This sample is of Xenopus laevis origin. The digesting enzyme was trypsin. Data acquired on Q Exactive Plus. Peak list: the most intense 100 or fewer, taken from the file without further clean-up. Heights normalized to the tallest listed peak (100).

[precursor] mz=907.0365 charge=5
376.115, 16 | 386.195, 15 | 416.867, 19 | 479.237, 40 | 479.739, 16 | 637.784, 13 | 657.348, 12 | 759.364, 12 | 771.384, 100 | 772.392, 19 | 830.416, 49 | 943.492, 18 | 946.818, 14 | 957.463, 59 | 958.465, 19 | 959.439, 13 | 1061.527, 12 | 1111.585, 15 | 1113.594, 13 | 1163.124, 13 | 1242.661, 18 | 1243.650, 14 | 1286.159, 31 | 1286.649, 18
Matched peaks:
376.115 → int MED
386.195 → b7^2
479.237 → b8^2
479.739 → b8^2 isotope
637.784 → b11^2
657.348 → b6
759.364 → y6
771.384 → b7
772.392 → b7 isotope
830.416 → y7
943.492 → y8
957.463 → b8
958.465 → b8 isotope
1113.594 → y10
Peptide: RAAPFNNWMEGAMEDLQDMFIVHTIEEIEGLIAAHEQFK
Est. probability: 60%
Also possible: nothing close